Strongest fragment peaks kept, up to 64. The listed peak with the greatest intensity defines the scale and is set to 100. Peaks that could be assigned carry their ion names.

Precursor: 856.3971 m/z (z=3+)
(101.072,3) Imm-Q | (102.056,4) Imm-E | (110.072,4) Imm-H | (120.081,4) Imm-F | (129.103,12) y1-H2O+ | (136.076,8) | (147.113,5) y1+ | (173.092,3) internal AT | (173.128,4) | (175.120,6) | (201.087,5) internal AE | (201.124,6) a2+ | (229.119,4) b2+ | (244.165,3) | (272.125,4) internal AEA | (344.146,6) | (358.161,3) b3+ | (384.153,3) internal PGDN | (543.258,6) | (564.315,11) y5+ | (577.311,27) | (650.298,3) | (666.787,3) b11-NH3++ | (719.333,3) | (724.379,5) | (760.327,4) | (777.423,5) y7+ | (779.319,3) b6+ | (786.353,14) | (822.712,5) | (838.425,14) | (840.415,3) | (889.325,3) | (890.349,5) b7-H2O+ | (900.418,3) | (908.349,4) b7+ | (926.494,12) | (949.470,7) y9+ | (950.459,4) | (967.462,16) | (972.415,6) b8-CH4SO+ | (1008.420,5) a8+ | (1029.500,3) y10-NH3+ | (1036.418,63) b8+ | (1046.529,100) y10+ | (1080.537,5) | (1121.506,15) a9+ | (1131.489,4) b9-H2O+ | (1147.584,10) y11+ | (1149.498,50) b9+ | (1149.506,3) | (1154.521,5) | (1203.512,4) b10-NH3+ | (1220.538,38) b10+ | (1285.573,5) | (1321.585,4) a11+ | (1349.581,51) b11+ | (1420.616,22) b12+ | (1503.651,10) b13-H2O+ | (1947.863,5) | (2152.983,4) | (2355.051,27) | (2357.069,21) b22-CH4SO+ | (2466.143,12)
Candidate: (fo)-SIEM(ox)HHEQLAEATPGDNVGFNVK (likely) / S(fo)IEM(ox)HHEQLAEATPGDNVGFNVK (unlikely)
Observed mass: 2566.169 Da

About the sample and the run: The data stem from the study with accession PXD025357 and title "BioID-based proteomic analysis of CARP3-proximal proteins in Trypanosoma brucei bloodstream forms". The material is from Trypanosoma brucei. Recorded for this sample: material: cells; time: bloodstream form. The digestion used trypsin. Note that the instrument was Q Exactive. Fragments with a clear isotope pattern were recalculated as singly charged ions.